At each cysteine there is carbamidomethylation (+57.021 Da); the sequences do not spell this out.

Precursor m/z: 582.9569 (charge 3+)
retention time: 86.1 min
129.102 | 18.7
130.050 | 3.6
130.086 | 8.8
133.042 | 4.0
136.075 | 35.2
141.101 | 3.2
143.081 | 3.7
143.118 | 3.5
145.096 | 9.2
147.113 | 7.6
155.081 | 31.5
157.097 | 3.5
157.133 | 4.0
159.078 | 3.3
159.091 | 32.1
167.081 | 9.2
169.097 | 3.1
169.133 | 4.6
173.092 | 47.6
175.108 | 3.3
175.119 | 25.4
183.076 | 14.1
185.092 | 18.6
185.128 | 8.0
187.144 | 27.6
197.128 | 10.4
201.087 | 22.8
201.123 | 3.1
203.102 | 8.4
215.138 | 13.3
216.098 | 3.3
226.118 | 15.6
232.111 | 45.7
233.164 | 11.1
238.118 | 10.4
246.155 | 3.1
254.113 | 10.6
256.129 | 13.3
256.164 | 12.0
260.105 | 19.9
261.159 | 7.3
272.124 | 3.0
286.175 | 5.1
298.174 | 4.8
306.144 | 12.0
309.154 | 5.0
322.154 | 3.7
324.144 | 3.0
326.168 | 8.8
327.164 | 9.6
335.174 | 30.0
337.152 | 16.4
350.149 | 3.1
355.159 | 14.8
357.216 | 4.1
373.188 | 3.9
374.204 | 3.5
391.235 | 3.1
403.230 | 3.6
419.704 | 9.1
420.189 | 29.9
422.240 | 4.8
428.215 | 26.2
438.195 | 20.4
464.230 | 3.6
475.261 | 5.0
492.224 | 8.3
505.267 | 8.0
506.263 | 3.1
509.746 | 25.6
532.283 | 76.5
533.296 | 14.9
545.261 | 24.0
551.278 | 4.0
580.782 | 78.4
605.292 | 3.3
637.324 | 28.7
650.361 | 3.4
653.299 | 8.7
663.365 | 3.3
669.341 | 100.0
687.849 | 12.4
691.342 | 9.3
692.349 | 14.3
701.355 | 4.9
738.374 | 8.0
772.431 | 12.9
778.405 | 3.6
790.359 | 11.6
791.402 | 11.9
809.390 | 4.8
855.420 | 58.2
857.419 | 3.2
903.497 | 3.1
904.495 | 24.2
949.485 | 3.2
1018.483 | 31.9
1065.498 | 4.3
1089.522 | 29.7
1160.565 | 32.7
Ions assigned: 136.075 is imm Y; 143.081 is int AA; 157.133 is int IA-CO; 159.078 is int GT; 159.091 is imm W; 173.092 is a2; 175.108 is int TT-CO; 175.119 is y1; 183.076 is b2-H2O; 185.092 is int TT-H2O; 185.128 is int IA; 187.144 is int TI-CO; 197.128 is int TI-H2O; 201.087 is b2; 203.102 is int TT; 215.138 is int TI; 246.155 is y2; 254.113 is b3-H2O; 256.164 is int IAA; 272.124 is b3; 286.175 is int TIA; 306.144 is int AAY; 322.154 is int YW-CO; 324.144 is int WH; 326.168 is y6-H2O²⁺; 335.174 is y6²⁺; 350.149 is int YW; 355.159 is b4-H2O; 357.216 is int TIAA; 419.704 is y7-NH3²⁺; 428.215 is y7²⁺; 475.261 is y4; 492.224 is int AAYW; 509.746 is y8²⁺; 532.283 is y5; 545.261 is y9²⁺; 580.782 is y10²⁺; 637.324 is y11²⁺; 669.341 is y6; 687.849 is y12²⁺; 738.374 is y13²⁺; 855.420 is y7; 1018.483 is y8; 1089.522 is y9; 1160.565 is y10
Candidate: EAATTIAAYWHGTQAR
Conf.: 99%
Elemental formula: C77H115N23O24
Monoisotopic mass: 1745.8485 Da
Precursor mass error: +0.2 ppm
Share of listed intensity explained: 65%
From protein: Unconventional myosin-Ib (Myo1b, P46735)
Protein positions: 781-796
Species: Mus musculus
Order not shown by the fragments: E1-A2, T13-Q14

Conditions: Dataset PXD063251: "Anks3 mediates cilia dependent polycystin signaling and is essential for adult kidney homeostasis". The origin of the sample is Mus musculus. The sample: strain: Pkd1 flox/flox; Pax8rtTA; TetOCre; material: primary kidney cell culture; extract: anti-Anks3 immunoprecipitate, 75 kDa gel band. Enzyme used for proteolysis: trypsin. Instrument | Q Exactive Plus.